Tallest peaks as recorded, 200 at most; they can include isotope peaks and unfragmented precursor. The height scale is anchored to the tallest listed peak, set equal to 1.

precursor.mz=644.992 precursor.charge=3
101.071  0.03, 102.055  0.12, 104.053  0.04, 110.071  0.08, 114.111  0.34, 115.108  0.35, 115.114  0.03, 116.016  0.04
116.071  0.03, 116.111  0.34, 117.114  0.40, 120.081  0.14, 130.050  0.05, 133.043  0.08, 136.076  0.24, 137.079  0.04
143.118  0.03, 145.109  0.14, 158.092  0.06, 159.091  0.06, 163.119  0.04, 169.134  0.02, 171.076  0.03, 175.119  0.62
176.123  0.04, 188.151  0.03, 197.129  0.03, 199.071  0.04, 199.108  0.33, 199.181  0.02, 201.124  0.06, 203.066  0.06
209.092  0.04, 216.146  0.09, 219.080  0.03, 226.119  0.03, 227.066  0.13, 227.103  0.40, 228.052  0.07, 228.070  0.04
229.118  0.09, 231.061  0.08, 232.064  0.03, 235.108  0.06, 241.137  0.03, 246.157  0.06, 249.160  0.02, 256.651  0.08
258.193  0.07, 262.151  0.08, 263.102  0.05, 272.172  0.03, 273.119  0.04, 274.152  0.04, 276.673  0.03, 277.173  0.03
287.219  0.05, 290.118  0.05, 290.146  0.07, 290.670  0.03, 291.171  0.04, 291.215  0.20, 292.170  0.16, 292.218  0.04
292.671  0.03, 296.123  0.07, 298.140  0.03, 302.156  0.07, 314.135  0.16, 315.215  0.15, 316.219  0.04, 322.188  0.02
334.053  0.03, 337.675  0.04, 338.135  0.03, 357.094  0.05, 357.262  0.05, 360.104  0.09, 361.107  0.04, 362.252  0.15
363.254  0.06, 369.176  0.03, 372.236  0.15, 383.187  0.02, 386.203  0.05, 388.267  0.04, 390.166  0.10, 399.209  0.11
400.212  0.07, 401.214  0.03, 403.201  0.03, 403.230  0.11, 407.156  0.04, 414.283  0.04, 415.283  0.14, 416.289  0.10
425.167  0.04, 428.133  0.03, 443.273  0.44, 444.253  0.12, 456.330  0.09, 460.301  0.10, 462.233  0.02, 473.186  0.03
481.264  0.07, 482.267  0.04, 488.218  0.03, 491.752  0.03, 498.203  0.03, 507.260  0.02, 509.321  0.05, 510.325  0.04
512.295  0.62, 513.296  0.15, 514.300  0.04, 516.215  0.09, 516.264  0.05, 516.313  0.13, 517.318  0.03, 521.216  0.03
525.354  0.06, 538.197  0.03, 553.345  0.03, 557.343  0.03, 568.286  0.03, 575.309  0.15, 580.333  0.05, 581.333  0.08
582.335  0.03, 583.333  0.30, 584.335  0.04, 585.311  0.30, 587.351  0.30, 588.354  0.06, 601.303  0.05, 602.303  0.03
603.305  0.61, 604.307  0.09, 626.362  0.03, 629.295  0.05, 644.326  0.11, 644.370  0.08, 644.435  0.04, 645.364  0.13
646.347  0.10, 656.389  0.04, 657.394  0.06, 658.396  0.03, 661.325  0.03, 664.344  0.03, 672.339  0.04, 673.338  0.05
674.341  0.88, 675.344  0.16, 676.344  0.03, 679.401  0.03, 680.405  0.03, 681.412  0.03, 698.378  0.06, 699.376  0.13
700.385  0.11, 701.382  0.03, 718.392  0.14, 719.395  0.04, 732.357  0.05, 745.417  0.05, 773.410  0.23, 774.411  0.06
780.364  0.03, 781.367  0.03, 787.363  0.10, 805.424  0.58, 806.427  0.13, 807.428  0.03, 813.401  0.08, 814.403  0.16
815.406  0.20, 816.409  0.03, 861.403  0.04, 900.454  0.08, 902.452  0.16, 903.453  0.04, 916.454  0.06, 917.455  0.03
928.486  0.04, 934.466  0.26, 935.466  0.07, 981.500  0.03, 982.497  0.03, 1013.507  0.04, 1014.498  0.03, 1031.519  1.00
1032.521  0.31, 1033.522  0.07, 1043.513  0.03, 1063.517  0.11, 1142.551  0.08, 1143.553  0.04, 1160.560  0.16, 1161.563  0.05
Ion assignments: 1031.52 is y9+ | 674.34 is b6+ | 175.12 is y1+ | 603.31 is b5+ | 805.42 is y7+ | 443.27 is b4+ | 227.10 is EP internal | 117.11 is reporter | 115.11 is reporter | 114.11 is reporter | 116.11 is reporter | 199.11 is EP-CO internal | 1032.52 is y9+ isotope | 587.35 is y5+ | 934.47 is y8+ | 773.41 is b7+ | 1160.56 is y10+ | 902.45 is b8+ | 675.34 is b6+ isotope | 314.14 is PES internal | 315.22 is b2+ | 575.31 is a5+ | 372.24 is b3+ | 145.11 is cleaved tag | 718.39 is y6+ | 806.43 is y7+ isotope | 516.31 is y4+ | 102.06 is imm E | 403.23 is y3+ | 646.35 is a6+ | 604.31 is b5+ isotope | 229.12 is VE internal | 516.22 is PESMA internal | 216.15 is b1+ | 1142.55 is y10-H2O+ | 133.04 is imm C(cam) | 296.12 is PES-H2O internal | 290.15 is y2+ | 935.47 is y8+ isotope | 1033.52 is y9+ 2nd isotope | 201.12 is VE-CO internal | 916.45 is y8-H2O+ | 158.09 is y1-NH3+ | 588.35 is y5+ isotope | 774.41 is b7+ isotope | 629.30 is PESMAI internal | 516.26 is y9++ | 290.12 is SMA internal | 745.42 is a7+ | 386.20 is y3-NH3+ | 287.22 is a2+ | 1161.56 is y10+ isotope | 1143.55 is y10-H2O+ isotope | 903.45 is b8+ isotope | 273.12 is y2-NH3+ | 104.05 is imm M | 719.40 is y6+ isotope | 209.09 is EP-H2O internal | 316.22 is b2+ isotope | 176.12 is y1+ isotope | 1013.51 is y9-H2O+ | 188.15 is a1+ | 1014.50 is y9-NH3+ | 219.08 is SM internal | 403.20 is SMAI internal | 676.34 is b6+ 2nd isotope | 917.46 is y8-H2O+ isotope | 982.50 is b9-H2O+ isotope | 781.37 is y14++ | 115.11 is reporter | 981.50 is b9-H2O+ | 807.43 is y7+ 2nd isotope | 517.32 is y4+ isotope | 507.26 is y9-H2O++
Match: [iTRAQ4plex]-AVGAC[Carbamidomethyl]AVEPESMAIIDR (99%)
Elemental formula: C78[13C]3H137N22[15N]O27S2
Intensity explained: 58%
Backbone bonds with an ion: 16 of 16
From protein: Outer dynein arm-docking complex subunit 2 (Odad2, B2RY50)
Protein positions: 813-829
Organism: Mus musculus

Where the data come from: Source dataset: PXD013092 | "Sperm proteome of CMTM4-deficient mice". Species of origin: Mus musculus. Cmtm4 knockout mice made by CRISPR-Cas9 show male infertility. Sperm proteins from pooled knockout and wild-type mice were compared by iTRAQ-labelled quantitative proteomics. Experimental condition: material: sperm; itraq mix: Cmtm4 knockout and wild type. The protease here was trypsin. For these measurements the instrument was Q Exactive.